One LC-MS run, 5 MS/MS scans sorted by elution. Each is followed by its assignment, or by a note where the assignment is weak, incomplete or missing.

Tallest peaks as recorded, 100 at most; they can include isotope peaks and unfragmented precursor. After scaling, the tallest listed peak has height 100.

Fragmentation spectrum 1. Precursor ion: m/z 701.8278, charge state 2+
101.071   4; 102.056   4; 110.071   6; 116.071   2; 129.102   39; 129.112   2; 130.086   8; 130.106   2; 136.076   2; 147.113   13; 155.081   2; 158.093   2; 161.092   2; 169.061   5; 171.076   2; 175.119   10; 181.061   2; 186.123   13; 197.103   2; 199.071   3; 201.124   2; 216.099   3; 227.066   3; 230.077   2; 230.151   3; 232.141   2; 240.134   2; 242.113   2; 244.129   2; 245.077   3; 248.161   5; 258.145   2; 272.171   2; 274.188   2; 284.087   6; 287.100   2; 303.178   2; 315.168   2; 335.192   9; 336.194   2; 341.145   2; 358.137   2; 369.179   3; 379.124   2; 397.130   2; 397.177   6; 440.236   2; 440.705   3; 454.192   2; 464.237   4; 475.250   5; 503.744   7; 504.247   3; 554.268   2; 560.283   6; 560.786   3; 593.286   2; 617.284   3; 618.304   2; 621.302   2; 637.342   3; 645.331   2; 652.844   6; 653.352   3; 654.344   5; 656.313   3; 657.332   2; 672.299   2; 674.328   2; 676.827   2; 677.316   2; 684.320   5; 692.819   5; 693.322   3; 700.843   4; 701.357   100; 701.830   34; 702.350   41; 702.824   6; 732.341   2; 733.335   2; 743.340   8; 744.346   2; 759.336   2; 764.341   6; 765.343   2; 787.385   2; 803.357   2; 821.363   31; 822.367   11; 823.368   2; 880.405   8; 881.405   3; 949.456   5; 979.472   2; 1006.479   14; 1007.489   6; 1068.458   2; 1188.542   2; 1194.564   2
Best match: AD(-h2o)DLGKGGNEESTK
Est. probability: 0.85
Runners-up: n/a
Modifications: dehydration on D2
Chemical formula: C56H91N17O25
Cleavages seen: 10 of 13
Protein: Superoxide dismutase [Cu-Zn] (SOD1, P00441)
Residues: 124-137
Species: Homo sapiens
Residues the ladder does not order: A1-D2, G8-E10
Fragment assignments: imm(E) = 102.056, y(1)-H2O = 129.102, y(1)-NH3 = 130.086, y(1)-H2O+i = 130.106, y(1) = 147.113, b(2) = 169.061, y(2)-H2O = 230.151, y(2) = 248.161, b(3) = 284.087, y(3) = 335.192, y(3)+i = 336.194, internal-GGNE = 358.137, b(5) = 454.192, y(4) = 464.237, y(10)²⁺ = 503.744, y(10)²⁺+i = 504.247, y(11)²⁺ = 560.283, y(11)²⁺+i = 560.786, b(7)-H2O = 621.302, precursor-H2O²⁺ = 692.819, precursor-H2O²⁺+i = 693.322, precursor²⁺ = 701.830, y(7) = 764.341, y(7)+i = 765.343, y(8)-H2O = 803.357, y(8) = 821.363, y(8)+i = 822.367, y(8)+2i = 823.368, y(9) = 949.456, y(10) = 1006.479, y(10)+i = 1007.489, b(11) = 1068.458

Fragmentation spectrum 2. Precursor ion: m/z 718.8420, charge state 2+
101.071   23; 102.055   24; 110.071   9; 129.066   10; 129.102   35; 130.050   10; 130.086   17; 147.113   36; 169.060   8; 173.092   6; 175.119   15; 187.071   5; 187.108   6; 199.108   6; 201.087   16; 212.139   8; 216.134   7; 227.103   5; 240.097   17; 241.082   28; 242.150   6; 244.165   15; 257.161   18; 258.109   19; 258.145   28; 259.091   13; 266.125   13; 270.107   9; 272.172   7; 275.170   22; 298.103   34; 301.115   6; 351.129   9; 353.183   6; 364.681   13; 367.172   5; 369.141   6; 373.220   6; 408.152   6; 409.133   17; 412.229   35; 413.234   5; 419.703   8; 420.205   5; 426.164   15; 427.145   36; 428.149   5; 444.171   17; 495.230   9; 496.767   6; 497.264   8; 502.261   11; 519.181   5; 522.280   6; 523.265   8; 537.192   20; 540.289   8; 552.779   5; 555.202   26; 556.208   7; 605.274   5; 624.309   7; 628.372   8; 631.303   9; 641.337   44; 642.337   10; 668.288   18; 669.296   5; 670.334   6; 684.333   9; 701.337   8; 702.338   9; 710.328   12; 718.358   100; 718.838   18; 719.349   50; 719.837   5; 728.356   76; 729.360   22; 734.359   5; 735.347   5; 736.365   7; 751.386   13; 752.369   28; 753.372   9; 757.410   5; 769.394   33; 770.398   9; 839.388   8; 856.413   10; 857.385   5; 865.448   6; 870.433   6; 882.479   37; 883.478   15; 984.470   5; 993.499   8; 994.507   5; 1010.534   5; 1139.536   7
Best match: EGEE(-h2o)QLQTQHQK
Est. probability: 0.65
Runners-up: EGE(-h2o)EQLQTQHQK (0.25)
These differ only in where the modification sits.
Protein: DNA-directed RNA polymerase II subunit RPB2 (POLR2B, P30876)
Residues: 135-146
Species: Homo sapiens
Fragment assignments, taking the likeliest candidate: imm(Q) = 101.071, a(1) = 102.055, imm(H) = 110.071, y(1)-H2O = 129.102, y(1)-NH3 = 130.086, y(1) = 147.113, b(2)-H2O = 169.060, b(2) = 187.071, internal-E(-h2o)Q = 240.097, internal-EE(-h2o) = 241.082, internal-QL = 242.150, y(2)-H2O = 257.161, y(2)-NH3 = 258.145, internal-QH = 266.125, y(2) = 275.170, b(3)-H2O = 298.103, internal-EE(-h2o)Q-H2O = 351.129, internal-E(-h2o)QL = 353.183, internal-TQH = 367.172, internal-EE(-h2o)Q = 369.141, b(4)-H2O = 409.133, y(3) = 412.229, y(3)+i = 413.234, internal-GEE(-h2o)Q = 426.164, b(4) = 427.145, b(4)+i = 428.149, internal-QTQH = 495.230, y(8)-H2O²⁺ = 496.767, y(8)-NH3²⁺ = 497.264, y(4)-H2O = 522.280, y(4)-NH3 = 523.265, b(5)-H2O = 537.192, y(4) = 540.289, y(9)-NH3²⁺ = 552.779, b(5) = 555.202, b(5)+i = 556.208, y(5)-NH3 = 624.309, y(5) = 641.337, y(5)+i = 642.337, b(6) = 668.288, b(6)+i = 669.296, precursor-NH3²⁺ = 710.328, precursor²⁺ = 718.838, y(6)-H2O = 751.386, y(6)-NH3 = 752.369, y(6)-NH3+i = 753.372, y(6) = 769.394, y(6)+i = 770.398, y(7)-NH3 = 865.448, y(7) = 882.479, y(7)+i = 883.478, y(8)-NH3 = 993.499, y(8)-NH3+i = 994.507, y(8) = 1010.534

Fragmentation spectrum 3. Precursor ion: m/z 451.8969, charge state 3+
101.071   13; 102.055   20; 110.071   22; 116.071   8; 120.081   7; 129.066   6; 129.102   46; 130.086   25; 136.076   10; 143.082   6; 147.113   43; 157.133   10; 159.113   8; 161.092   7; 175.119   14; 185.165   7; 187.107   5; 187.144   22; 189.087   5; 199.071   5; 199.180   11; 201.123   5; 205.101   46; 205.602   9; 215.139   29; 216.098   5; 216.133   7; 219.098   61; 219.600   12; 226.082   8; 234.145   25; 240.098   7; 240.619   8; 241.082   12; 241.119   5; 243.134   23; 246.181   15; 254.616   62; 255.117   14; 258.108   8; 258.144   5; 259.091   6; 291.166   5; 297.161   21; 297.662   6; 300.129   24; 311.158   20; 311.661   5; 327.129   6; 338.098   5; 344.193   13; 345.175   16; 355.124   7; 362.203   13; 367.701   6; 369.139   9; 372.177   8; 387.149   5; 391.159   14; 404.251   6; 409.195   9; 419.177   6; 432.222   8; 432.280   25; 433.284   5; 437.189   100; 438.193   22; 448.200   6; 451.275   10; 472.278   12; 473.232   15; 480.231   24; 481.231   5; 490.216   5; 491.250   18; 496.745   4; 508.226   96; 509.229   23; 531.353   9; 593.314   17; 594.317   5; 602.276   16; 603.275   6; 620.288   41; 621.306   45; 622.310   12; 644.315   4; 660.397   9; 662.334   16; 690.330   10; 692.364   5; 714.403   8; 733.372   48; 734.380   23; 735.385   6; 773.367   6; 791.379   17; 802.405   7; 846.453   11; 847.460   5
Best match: (fo)-RDHALLEEQSK
Est. probability: 0.90
Runners-up: n/a
Modifications: formylation on the N-terminus
Chemical formula: C56H92N18O21
Cleavages seen: 9 of 10
Protein: Alpha-actinin-4 (ACTN4, O43707)
Residues: 633-643
Species: Homo sapiens
Residues the ladder does not order: R1-D2
Fragment assignments: imm(Q) = 101.071, imm(E) = 102.055, imm(H) = 110.071, y(1)-H2O = 129.102, y(1)-NH3 = 130.086, y(1) = 147.113, internal-LE-CO = 215.139, internal-QS = 216.098, y(2)-H2O = 216.133, b(3)²⁺ = 219.098, b(3)²⁺+i = 219.600, y(2) = 234.145, internal-EQ-H2O = 240.098, internal-EE-H2O = 241.082, internal-LE = 243.134, b(4)²⁺ = 254.616, b(4)²⁺+i = 255.117, internal-EQ = 258.108, internal-EE = 259.091, b(2) = 300.129, b(5)²⁺ = 311.158, b(5)²⁺+i = 311.661, y(3)-H2O = 344.193, y(3)-NH3 = 345.175, y(3) = 362.203, b(6)²⁺ = 367.701, internal-EEQ-H2O = 369.139, internal-LEE = 372.177, internal-EEQ = 387.149, a(3) = 409.195, b(3)-H2O = 419.177, b(7)²⁺ = 432.222, b(3) = 437.189, b(3)+i = 438.193, y(4)-H2O = 473.232, a(4) = 480.231, a(4)+i = 481.231, b(4)-H2O = 490.216, y(4) = 491.250, b(8)²⁺ = 496.745, b(4) = 508.226, b(4)+i = 509.229, a(5) = 593.314, a(5)+i = 594.317, y(5)-H2O = 602.276, y(5)-H2O+i = 603.275, y(5) = 620.288, b(5) = 621.306, b(5)+i = 622.310, y(6) = 733.372, y(6)+i = 734.380, y(6)+2i = 735.385, y(7) = 846.453, y(7)+i = 847.460

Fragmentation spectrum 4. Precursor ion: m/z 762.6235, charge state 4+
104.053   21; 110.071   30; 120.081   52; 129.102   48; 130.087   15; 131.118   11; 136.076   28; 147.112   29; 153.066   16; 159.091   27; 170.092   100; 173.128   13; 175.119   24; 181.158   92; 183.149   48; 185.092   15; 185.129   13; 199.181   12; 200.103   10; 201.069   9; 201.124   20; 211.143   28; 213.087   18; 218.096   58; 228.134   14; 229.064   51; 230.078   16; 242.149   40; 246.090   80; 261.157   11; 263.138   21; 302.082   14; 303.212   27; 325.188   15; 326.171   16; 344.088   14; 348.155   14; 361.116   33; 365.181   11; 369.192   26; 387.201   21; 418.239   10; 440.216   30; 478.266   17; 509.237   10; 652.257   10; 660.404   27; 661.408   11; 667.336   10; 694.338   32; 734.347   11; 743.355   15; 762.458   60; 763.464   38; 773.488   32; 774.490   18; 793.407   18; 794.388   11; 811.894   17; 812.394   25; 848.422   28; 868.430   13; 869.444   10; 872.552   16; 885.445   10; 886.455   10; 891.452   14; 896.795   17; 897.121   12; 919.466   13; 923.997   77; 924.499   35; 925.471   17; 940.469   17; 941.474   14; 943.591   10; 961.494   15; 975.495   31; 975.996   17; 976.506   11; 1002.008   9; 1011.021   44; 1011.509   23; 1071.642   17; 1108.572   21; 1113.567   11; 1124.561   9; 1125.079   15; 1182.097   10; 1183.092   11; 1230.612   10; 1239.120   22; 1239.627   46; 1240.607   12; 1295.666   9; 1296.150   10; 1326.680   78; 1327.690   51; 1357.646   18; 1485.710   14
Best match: NMDPLNDNIATLLHQSSDKFVSELW(diox)K
Est. probability: 0.90
Runners-up: n/a
Modifications: dioxidation on W25
Chemical formula: C133H207N35O45S
Cleavages seen: 17 of 25
Protein: Myosin-9 (MYH9, P35579)
Residues: 588-613
Species: Homo sapiens
Residues the ladder does not order: N1-M2, D7-I9, T11-L12, S16-K19, S22-E23
Fragment assignments: imm(M) = 104.053, imm(H) = 110.071, imm(F) = 120.081, y(1)-H2O = 129.102, y(1)-NH3 = 130.087, y(1) = 147.112, imm(W) = 159.091, a(2) = 218.096, b(2)-NH3 = 229.064, b(2) = 246.090, internal-PLN = 325.188, internal-DPL = 326.171, b(3)-NH3 = 344.088, y(2)-NH3 = 348.155, b(3) = 361.116, y(2) = 365.181, internal-DPLN = 440.216, y(3) = 478.266, internal-PLNDNI = 667.336, y(5) = 694.338, y(12)-H2O²⁺ = 734.347, y(12)²⁺ = 743.355, y(6) = 793.407, y(13)²⁺ = 811.894, y(13)²⁺+i = 812.394, y(14)²⁺ = 868.430, y(7) = 940.469, y(7)+i = 941.474, y(16)²⁺ = 975.495, y(16)²⁺+i = 975.996, y(16)²⁺+2i = 976.506, y(17)-H2O²⁺ = 1002.008, y(17)²⁺ = 1011.021, y(20)²⁺ = 1182.097, y(21)-NH3²⁺ = 1230.612, y(21)²⁺ = 1239.120, y(21)²⁺+i = 1239.627, y(22)²⁺ = 1295.666, y(11) = 1357.646, y(12) = 1485.710

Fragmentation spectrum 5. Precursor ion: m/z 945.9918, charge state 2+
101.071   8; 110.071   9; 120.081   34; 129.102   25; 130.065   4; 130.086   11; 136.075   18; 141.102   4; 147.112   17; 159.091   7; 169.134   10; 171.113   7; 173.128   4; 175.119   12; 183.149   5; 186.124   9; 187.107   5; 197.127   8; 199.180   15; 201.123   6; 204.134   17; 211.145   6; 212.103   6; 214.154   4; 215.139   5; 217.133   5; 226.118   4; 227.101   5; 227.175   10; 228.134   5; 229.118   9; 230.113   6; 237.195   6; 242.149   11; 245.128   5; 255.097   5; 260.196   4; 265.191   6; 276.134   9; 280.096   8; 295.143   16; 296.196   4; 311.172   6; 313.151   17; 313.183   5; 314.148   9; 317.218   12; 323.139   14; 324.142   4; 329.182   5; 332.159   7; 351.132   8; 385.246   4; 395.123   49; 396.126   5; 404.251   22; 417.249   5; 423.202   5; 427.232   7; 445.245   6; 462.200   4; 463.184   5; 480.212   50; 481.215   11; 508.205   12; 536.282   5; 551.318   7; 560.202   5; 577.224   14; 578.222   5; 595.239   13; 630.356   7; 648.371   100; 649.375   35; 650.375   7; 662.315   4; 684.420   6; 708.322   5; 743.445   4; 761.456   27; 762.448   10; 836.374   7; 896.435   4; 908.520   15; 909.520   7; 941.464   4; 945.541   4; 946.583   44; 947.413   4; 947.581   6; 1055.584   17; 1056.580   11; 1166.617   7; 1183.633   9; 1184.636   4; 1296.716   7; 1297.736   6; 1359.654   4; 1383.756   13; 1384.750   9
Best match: KC(triox)DISLQFFLPFSLGK
Est. probability: 0.25
Runners-up: n/a
Fragment assignments: imm(Q) = 101.071, imm(F) = 120.081, y(1)-H2O = 129.102, y(1)-NH3 = 130.086, y(1) = 147.112, internal-LG = 171.113, internal-IS-CO = 173.128, internal-LP-CO = 183.149, y(2)-H2O = 186.124, y(2)-NH3 = 187.107, internal-IS = 201.123, y(2) = 204.134, internal-LP = 211.145, internal-LQ-CO = 214.154, internal-PF-CO = 217.133, internal-DI = 229.118, internal-LQ = 242.149, internal-PF = 245.128, internal-QF = 276.134, b(2) = 280.096, internal-FF = 295.143, internal-SLQ-H2O = 311.172, internal-PFS-H2O = 314.148, y(3) = 317.218, internal-SLQ = 329.182, internal-PFS = 332.159, b(3) = 395.123, b(3)+i = 396.126, y(4) = 404.251, internal-QFF = 423.202, internal-LPFS = 445.245, a(4) = 480.212, a(4)+i = 481.215, b(4) = 508.205, internal-LQFF = 536.282, y(5) = 551.318, b(5)-H2O = 577.224, b(5)-H2O+i = 578.222, b(5) = 595.239, y(6)-H2O = 630.356, y(6) = 648.371, y(6)+i = 649.375, y(6)+2i = 650.375, b(11)-NH3²⁺ = 662.315, b(6) = 708.322, y(7)-H2O = 743.445, y(7) = 761.456, b(7) = 836.374, y(8) = 908.520, y(8)+i = 909.520, y(9) = 1055.584, y(9)+i = 1056.580, y(10)-NH3 = 1166.617, y(10) = 1183.633, y(10)+i = 1184.636, y(11) = 1296.716, y(12) = 1383.756, y(12)+i = 1384.750

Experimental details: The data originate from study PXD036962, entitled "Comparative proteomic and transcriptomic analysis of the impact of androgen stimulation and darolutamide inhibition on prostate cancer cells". The sample under study is from Homo sapiens. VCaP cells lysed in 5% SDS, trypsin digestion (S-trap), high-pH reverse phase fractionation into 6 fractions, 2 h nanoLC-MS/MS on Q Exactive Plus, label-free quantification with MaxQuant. The sample: strain: VCaP; material: prostate cancer cell line. Proteins were cut into peptides with trypsin. The instrument was Q Exactive Plus, and the fragmentation method was HCD.